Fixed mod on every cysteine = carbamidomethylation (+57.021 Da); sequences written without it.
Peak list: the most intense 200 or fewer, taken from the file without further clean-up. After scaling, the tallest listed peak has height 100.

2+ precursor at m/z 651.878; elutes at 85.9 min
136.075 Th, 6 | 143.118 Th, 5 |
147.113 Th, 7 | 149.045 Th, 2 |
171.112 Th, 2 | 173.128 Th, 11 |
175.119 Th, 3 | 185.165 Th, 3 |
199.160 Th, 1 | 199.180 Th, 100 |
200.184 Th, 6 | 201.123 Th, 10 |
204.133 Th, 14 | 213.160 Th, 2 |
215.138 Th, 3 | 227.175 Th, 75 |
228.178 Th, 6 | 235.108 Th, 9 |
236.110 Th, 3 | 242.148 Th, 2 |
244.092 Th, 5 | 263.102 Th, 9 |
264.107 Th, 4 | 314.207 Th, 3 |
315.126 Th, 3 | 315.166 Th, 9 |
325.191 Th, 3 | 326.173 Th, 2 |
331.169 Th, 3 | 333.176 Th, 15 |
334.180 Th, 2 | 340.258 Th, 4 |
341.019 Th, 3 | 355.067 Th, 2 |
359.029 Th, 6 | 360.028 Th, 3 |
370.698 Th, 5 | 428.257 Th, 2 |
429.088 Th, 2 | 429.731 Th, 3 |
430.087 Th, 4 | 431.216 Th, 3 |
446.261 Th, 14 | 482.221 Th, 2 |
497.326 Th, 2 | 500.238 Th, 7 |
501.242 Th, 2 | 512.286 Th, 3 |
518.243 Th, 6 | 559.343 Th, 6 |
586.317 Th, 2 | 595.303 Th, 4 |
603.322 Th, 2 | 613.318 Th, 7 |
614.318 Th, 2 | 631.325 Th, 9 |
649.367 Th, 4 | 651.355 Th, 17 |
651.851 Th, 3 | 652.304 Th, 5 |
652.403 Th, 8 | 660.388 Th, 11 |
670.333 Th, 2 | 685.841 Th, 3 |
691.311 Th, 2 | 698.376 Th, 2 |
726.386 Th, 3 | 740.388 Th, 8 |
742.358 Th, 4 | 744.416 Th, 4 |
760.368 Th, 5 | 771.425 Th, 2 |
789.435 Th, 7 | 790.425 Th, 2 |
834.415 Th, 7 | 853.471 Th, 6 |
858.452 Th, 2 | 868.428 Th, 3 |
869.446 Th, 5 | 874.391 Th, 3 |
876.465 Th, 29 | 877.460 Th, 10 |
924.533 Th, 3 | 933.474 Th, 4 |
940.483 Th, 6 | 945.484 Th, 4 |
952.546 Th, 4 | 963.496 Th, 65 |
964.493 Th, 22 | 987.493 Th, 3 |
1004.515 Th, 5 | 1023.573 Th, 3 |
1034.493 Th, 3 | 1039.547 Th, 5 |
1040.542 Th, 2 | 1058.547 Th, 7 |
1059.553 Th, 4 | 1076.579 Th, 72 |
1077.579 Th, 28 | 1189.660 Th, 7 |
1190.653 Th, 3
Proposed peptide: LLLSSETLIEGK
Conf.: high
Runners-up: none close
Mods: none | Molecular formula: C58H103N13O20 | Explained intensity: 66% | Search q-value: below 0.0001 | Species: Cricetulus griseus | Observed mass: 1301.741 Da | Order not fixed by the main ion series: none
Marked peaks: 147.11 y1 | 204.13 y2 | 333.18 y3 | 446.26 y4 | 559.34 y5 | 660.39 y6 | 789.44 y7 | 876.47 y8 | 963.50 y9 | 1076.58 y10 | 1189.66 y11 | 227.18 b2 | 340.26 b3 | 744.42 b7 | 315.17 y3-H2O | 771.43 y7-H2O | 858.45 y8-H2O | 429.73 y8-H2O(2+) | 945.48 y9-H2O | 199.18 a2 | 173.13 LS-CO internal | 201.12 LS internal | 215.14 TL internal | 314.21 LLS internal | 431.22 SETL internal | 200.18 a2 isotope | 228.18 b2 isotope | 334.18 y3 isotope | 877.46 y8 isotope | 964.49 y9 isotope | 1077.58 y10 isotope | 1190.65 y11 isotope
Looks chimeric with: VRPLNCIVAVSQNMGIGK [z=3] - 740.39 b6 | 834.42 y8 | 853.47 b7 | 933.47 y9 | 1004.52 y10 | 1023.57 b9

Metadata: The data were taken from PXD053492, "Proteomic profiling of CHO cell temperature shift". The analysed material came from Cricetulus griseus. Sample conditions: strain: CHO-K1 (monoclonal antibody producing); material: cells; medium: SFM-II; treatment: temperature shift to 31 °C. Proteins were proteolysed with trypsin. Acquisition details: instrument Orbitrap Eclipse, fragmentation HCD.